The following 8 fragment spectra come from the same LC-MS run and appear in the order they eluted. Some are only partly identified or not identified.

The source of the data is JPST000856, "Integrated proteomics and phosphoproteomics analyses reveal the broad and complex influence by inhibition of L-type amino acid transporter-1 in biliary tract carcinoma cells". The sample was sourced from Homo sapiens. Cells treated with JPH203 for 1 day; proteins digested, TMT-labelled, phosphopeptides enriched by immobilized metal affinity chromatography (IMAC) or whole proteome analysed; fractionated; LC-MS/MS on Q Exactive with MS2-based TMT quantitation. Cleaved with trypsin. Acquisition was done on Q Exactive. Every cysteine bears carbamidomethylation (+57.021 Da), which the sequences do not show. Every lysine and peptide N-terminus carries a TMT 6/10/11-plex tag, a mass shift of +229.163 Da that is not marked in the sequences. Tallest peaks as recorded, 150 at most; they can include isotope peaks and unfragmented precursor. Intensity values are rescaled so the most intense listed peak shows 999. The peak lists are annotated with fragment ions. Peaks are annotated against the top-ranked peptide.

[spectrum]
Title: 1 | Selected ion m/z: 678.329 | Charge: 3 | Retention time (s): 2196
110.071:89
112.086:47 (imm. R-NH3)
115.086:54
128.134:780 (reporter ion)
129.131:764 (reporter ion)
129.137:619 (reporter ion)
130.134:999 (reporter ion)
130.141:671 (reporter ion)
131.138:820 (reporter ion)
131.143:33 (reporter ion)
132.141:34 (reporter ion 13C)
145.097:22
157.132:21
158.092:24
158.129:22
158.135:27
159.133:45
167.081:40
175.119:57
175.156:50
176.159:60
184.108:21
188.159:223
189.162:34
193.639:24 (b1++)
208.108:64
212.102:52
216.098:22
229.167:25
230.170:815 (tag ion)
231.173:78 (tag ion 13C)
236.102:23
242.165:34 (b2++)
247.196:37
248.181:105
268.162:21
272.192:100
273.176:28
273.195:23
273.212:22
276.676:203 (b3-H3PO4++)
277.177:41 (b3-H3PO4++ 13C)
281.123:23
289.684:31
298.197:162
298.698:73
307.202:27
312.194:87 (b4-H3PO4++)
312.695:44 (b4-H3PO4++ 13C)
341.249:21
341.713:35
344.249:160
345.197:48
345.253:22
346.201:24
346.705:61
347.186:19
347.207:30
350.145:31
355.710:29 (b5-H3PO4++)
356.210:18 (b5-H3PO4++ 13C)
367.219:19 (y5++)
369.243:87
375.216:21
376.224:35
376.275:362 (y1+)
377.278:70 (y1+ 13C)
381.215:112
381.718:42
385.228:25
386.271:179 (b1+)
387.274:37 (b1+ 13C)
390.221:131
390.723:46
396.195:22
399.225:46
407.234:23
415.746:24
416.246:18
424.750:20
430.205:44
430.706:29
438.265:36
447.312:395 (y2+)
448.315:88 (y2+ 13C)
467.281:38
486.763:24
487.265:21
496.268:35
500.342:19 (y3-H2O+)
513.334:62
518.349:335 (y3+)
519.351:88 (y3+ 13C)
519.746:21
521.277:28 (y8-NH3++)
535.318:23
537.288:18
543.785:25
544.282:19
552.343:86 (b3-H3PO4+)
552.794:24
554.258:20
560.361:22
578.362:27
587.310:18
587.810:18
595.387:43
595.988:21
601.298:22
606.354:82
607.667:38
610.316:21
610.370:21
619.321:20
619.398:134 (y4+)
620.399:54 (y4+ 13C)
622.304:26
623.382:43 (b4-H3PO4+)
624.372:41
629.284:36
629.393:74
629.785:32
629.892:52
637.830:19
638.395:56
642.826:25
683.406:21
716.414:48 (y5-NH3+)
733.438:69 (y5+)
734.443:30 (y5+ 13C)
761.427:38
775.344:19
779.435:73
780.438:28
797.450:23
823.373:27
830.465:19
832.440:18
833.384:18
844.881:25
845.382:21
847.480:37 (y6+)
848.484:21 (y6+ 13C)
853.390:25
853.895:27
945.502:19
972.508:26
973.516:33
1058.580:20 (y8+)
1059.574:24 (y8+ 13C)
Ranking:
1. RPS(ph)ASS(ph)PNNNTAAK, 85%

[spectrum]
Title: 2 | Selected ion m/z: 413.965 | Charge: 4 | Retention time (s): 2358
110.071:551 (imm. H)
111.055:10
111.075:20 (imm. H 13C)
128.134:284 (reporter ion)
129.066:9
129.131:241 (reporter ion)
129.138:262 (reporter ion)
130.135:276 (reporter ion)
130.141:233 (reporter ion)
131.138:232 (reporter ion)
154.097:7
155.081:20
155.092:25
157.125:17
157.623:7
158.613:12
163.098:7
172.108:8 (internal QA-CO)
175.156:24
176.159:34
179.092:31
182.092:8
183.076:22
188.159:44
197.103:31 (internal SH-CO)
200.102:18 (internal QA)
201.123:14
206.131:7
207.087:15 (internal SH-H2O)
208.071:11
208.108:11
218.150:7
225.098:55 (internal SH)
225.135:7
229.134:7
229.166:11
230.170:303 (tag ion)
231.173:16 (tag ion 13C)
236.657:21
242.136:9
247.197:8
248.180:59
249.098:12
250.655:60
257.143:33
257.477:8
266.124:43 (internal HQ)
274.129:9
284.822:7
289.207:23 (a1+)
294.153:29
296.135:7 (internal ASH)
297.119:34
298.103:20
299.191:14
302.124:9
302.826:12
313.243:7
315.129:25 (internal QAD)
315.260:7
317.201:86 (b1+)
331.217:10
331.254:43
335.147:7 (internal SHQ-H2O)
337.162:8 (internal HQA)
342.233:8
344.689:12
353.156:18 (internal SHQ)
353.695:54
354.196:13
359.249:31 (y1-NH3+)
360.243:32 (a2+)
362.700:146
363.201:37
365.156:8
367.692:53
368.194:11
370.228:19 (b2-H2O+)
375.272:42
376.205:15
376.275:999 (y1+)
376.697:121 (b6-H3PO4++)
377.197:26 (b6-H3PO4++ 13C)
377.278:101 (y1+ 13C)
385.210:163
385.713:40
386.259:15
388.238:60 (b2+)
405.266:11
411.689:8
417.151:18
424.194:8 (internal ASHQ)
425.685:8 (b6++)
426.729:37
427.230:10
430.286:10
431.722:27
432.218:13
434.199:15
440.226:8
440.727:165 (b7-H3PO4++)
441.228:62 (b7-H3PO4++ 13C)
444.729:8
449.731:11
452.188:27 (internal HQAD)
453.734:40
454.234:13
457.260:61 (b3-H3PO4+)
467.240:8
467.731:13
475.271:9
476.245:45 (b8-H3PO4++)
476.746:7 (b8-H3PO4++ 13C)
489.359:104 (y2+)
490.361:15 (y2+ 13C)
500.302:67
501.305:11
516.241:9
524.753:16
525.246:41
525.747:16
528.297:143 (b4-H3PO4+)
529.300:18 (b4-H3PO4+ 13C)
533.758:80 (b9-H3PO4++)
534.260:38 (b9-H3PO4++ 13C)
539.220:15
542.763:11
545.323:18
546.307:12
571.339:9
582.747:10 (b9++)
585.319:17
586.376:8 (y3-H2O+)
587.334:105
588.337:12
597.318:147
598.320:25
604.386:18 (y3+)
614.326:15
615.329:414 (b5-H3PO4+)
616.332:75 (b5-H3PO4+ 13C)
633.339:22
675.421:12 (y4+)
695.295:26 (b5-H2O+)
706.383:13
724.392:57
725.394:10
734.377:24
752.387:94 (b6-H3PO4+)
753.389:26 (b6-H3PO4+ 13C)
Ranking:
1. SAS(ph)ASHQADIK, 75%
2. SASAS(ph)HQADIK, 20%

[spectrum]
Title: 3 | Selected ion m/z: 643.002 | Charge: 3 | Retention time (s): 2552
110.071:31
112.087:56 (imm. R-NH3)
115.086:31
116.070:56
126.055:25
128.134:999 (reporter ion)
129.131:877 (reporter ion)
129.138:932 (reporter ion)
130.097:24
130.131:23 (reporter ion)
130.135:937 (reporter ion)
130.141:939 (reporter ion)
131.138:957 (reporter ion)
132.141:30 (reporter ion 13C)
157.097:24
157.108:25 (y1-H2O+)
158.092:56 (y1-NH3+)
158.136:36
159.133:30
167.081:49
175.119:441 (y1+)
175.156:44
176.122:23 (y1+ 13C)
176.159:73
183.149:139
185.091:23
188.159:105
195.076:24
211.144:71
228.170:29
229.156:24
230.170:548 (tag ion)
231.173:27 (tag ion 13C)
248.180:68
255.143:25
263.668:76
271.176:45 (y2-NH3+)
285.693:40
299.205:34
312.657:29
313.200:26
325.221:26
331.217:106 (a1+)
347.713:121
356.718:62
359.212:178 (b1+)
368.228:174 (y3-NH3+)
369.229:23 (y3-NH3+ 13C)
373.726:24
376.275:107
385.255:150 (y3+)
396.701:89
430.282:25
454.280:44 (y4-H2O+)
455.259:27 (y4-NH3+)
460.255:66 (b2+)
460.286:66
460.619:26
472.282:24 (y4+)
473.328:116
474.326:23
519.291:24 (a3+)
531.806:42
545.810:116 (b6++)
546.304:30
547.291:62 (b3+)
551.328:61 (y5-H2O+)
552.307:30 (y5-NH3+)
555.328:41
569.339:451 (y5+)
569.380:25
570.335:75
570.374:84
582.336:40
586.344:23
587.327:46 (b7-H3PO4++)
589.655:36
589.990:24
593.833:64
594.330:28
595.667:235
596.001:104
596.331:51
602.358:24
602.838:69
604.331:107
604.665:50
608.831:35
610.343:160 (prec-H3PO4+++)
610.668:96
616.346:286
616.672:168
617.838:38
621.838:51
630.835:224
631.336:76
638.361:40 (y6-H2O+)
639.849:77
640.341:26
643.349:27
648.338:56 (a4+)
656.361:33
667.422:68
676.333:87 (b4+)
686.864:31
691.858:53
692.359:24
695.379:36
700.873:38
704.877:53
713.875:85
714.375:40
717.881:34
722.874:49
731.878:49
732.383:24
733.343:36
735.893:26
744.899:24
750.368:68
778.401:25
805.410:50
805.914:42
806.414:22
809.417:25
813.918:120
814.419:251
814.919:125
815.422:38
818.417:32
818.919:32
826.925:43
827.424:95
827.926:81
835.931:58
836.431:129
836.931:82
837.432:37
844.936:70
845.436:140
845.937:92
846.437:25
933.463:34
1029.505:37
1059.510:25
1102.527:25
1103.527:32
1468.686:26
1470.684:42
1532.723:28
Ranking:
1. ETSEGKT(ph)SPSPIR, 60%
2. ETSEGKTS(ph)PSPIR, 40%

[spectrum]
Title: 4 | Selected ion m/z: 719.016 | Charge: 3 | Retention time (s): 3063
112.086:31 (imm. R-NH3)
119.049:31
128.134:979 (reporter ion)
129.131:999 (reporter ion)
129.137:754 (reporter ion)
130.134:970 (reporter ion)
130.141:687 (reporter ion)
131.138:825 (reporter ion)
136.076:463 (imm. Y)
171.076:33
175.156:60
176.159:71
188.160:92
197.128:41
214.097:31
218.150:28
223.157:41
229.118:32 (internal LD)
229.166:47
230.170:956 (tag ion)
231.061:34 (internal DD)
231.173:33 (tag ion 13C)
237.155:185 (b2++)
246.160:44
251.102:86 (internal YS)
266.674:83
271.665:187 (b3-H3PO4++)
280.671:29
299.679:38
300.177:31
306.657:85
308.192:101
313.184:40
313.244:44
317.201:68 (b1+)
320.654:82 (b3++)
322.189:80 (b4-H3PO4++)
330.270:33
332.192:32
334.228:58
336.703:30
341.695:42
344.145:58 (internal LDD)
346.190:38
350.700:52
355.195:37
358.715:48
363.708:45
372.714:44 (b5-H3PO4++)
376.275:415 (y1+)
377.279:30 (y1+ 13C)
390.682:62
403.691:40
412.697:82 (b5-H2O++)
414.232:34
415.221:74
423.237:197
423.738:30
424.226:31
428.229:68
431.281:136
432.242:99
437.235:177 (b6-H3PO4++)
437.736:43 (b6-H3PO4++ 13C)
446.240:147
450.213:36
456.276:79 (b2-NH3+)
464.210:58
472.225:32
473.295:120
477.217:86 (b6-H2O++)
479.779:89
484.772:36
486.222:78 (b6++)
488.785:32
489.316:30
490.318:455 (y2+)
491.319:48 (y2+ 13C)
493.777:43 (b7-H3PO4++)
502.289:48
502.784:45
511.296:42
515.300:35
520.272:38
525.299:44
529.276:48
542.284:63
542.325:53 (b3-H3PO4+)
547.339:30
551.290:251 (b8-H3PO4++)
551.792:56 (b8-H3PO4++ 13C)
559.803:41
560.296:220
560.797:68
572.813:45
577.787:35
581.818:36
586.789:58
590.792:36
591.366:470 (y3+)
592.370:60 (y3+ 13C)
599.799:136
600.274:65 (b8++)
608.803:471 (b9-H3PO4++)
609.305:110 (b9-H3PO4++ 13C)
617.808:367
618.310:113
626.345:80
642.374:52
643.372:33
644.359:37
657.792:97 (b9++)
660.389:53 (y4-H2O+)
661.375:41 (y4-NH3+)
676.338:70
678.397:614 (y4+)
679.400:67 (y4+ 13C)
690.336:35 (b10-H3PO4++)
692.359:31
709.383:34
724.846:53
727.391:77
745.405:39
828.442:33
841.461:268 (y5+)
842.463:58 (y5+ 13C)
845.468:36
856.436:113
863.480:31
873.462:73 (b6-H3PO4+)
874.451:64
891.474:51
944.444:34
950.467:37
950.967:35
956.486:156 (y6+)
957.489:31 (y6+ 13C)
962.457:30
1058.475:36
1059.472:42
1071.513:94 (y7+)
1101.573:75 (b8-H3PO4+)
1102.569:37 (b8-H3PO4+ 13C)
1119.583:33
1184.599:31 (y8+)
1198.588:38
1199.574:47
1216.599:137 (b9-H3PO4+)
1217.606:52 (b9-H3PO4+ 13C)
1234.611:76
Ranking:
1. SRS(ph)TTELDDYSTNK, 98%

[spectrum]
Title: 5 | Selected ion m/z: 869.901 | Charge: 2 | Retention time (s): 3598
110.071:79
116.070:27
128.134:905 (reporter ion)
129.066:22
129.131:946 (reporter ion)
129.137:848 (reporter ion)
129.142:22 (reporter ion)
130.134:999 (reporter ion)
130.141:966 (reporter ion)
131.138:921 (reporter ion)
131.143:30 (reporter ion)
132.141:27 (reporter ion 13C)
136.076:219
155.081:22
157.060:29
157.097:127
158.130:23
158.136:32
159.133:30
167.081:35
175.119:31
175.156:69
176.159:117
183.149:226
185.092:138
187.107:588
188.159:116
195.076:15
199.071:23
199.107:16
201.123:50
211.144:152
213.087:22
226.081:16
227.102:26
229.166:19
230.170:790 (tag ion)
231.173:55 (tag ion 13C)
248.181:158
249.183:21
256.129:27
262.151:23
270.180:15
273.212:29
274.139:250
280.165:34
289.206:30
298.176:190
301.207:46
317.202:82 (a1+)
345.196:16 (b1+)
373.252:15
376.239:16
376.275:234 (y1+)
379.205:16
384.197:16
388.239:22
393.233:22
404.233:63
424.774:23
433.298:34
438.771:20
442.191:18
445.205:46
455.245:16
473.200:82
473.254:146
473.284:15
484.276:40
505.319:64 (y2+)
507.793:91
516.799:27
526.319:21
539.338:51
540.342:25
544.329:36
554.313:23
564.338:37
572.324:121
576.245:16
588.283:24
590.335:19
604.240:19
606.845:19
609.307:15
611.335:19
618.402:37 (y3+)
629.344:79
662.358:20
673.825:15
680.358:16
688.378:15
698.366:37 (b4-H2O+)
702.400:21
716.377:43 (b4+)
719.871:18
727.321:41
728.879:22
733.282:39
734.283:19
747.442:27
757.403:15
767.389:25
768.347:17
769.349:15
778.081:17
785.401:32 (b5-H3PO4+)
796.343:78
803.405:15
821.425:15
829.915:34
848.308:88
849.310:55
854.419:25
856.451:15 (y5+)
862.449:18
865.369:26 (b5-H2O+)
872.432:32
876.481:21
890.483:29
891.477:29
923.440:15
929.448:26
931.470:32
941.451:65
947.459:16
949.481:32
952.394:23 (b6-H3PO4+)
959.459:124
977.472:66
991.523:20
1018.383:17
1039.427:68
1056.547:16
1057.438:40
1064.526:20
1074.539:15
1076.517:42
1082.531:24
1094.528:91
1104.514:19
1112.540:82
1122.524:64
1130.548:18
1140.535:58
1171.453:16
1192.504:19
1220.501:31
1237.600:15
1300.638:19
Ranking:
1. DEELS(ph)S(ph)ALEK, 85%
2. Y(ph)MEDSTYYK selected as M+1, 5%

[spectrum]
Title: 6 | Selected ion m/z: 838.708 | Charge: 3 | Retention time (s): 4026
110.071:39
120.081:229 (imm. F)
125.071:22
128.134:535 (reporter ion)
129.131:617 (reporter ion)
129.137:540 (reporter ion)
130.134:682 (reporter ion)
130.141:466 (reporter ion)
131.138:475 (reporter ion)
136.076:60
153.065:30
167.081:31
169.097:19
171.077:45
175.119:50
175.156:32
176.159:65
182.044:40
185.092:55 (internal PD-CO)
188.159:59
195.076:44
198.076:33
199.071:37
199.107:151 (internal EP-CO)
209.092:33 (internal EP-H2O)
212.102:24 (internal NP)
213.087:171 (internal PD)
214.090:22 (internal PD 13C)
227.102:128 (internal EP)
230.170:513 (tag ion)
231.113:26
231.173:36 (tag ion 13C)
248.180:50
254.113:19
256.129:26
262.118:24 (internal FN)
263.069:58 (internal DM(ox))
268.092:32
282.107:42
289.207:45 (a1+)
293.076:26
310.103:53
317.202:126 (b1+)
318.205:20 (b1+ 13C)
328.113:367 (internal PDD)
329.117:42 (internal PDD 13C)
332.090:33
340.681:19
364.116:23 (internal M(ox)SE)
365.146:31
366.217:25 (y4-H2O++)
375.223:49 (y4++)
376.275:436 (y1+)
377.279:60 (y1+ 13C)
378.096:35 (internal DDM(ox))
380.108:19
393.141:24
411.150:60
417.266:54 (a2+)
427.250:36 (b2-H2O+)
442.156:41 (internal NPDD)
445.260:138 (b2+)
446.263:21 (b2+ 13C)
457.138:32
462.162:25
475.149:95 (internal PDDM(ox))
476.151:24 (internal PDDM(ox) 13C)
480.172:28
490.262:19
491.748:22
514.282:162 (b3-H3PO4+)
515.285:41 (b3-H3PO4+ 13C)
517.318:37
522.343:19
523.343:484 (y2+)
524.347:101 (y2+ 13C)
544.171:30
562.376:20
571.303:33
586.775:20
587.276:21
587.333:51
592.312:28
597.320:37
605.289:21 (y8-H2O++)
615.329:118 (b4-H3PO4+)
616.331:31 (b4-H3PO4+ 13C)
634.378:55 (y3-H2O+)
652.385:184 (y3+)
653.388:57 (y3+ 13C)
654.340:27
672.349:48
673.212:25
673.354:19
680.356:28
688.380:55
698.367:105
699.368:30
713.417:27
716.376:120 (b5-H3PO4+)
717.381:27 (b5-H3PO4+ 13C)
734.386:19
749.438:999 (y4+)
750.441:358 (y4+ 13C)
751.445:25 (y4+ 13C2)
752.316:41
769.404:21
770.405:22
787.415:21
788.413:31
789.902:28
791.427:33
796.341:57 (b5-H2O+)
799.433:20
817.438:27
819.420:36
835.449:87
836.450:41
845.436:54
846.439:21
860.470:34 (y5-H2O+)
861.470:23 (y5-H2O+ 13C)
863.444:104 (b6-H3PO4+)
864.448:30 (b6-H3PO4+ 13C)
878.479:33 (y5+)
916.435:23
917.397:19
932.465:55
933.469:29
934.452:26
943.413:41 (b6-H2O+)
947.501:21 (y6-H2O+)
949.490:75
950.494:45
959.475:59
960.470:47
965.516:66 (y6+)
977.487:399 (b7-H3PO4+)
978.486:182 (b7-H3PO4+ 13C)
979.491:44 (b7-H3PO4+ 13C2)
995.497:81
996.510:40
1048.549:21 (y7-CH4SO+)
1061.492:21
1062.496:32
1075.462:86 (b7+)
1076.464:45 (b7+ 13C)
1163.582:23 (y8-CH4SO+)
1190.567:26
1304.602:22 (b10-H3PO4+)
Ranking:
1. SQS(ph)TTFNPDDM(ox)SEPEFK, 80%
2. SQST(ph)TFNPDDM(ox)SEPEFK, 15%

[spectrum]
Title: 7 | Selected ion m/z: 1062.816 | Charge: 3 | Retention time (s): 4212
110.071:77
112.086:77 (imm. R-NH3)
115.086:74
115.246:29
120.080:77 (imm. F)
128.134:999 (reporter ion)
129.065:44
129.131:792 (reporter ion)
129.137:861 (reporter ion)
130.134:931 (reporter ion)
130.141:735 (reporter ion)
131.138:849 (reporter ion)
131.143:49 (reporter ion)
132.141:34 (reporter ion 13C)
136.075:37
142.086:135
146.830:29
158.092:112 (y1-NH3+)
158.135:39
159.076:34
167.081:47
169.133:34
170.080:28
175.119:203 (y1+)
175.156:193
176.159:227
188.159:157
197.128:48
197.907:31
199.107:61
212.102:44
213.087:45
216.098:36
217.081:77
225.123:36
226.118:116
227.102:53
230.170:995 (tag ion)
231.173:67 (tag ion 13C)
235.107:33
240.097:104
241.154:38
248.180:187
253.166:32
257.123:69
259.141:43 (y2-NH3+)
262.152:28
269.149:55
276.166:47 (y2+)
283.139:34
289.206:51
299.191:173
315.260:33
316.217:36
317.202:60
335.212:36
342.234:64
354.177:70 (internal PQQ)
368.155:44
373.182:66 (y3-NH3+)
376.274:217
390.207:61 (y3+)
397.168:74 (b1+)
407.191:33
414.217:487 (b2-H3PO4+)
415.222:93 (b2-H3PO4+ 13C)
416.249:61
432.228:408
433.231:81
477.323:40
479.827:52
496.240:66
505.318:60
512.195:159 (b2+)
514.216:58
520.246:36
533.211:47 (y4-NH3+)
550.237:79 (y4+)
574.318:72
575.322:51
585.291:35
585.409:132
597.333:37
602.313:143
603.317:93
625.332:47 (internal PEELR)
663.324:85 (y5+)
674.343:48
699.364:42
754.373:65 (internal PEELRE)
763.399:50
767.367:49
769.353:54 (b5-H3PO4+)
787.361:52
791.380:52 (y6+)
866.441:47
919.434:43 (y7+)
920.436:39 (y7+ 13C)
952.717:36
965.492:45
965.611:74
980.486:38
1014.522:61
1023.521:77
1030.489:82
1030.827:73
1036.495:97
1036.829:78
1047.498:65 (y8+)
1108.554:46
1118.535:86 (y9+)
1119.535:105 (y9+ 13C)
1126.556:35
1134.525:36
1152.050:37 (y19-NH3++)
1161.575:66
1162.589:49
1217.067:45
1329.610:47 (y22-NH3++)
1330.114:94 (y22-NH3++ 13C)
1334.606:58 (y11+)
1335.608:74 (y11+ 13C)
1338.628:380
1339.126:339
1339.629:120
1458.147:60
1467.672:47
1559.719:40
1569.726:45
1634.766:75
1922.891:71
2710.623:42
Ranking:
1. S(ph)DPEELREPQQSFSEAQQQLCNTR, 55%
2. SDPEELREPQQS(ph)FSEAQQQLCNTR, 40%

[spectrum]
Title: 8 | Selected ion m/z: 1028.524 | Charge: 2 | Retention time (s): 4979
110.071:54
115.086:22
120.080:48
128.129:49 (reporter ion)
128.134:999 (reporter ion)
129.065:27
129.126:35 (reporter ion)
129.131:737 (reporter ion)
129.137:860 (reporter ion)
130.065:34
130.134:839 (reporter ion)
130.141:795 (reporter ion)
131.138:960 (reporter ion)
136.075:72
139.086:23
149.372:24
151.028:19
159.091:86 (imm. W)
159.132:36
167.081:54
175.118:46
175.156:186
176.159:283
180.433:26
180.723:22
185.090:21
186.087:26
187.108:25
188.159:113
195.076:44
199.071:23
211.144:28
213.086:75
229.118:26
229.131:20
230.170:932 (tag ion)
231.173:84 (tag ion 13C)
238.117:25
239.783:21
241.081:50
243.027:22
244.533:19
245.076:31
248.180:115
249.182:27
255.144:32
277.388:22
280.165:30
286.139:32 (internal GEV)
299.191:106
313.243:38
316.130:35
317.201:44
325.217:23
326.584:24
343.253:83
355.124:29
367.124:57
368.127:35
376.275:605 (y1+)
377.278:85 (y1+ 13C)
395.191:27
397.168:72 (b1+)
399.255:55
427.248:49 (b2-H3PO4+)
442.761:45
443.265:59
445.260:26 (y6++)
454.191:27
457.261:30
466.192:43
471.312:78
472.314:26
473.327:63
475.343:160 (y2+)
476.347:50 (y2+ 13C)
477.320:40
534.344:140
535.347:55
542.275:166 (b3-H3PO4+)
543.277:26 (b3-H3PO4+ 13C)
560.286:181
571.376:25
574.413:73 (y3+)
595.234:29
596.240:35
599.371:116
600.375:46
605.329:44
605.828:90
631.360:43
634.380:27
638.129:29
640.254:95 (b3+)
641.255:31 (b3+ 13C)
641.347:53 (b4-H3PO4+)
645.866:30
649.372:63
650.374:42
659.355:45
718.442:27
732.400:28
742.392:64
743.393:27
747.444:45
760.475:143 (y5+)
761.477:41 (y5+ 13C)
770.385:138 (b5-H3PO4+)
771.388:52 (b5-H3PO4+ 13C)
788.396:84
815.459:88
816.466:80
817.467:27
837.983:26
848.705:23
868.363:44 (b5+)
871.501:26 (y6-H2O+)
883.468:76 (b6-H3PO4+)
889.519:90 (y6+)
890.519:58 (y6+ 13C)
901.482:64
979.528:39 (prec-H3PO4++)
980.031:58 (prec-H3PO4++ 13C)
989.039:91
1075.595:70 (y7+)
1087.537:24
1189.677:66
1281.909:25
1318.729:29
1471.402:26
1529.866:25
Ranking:
1. S(ph)QDVELWEGEVVK, 99%